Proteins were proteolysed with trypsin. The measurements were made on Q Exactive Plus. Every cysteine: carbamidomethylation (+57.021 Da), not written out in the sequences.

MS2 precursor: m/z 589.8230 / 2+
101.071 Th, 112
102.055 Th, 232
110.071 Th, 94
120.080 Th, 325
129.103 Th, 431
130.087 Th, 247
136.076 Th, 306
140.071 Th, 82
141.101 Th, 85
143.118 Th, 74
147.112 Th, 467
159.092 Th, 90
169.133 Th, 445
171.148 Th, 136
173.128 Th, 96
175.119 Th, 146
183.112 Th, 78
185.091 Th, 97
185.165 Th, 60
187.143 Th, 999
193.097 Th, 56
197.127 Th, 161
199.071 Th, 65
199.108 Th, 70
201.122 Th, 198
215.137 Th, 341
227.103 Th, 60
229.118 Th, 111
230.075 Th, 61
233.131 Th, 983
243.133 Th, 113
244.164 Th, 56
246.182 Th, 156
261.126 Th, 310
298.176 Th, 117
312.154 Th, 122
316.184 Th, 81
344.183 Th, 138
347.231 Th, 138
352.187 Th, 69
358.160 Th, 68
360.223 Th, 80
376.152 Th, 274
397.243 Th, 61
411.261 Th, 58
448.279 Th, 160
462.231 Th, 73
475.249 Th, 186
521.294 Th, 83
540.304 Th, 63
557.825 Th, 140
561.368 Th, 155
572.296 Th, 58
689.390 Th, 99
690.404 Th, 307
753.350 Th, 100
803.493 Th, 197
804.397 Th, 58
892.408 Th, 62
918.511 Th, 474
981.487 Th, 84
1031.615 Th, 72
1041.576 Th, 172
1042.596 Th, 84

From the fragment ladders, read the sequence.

With m/z 589.8230 and charge 2+, the precursor has a neutral mass of 1177.631 Da.

We read the y series from the C-terminus, starting from water plus a proton (19.018):
y1 147.112: +128.094 = K
y2 246.182: +99.070 = V
y3 347.231: +101.049 = T
y4 448.279: +101.048 = T
y5 561.368: +113.089 = L/I
y6 690.404: +129.036 = E
y7 803.493: +113.089 = L/I
y8 918.511: +115.018 = D
y9 1031.615: +113.104 = L/I
Difference between MH+ and the last y ion: 147.02 = M(+15.99)

b series, read from the N-terminus, starting from a proton (1.007):
b2 261.126: +260.119 = a gap that may be L/I + M(+15.99), or P + Y (this step gives no order)
b3 376.152: +115.026 = D

The match is M[+15.9949]LDIELTTVK (calculated mass 1177.626 Da). The mass differences alone cannot distinguish L from I.

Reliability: near certain
Assigned peaks: 147.112 (y1) | 246.182 (y2) | 347.231 (y3) | 448.279 (y4) | 561.368 (y5) | 690.404 (y6) | 803.493 (y7) | 918.511 (y8) | 1031.615 (y9) | 261.126 (b2) | 376.152 (b3) | 129.103 (y1-H2O) | 130.087 (y1-NH3) | 197.127 (b2-CH4SO) | 312.154 (b3-CH4SO) | 233.131 (a2) | 557.825 (parent-CH4SO 2+) | 344.183 (internal ELT) | 358.160 (internal DIE) | 102.055 (imm E)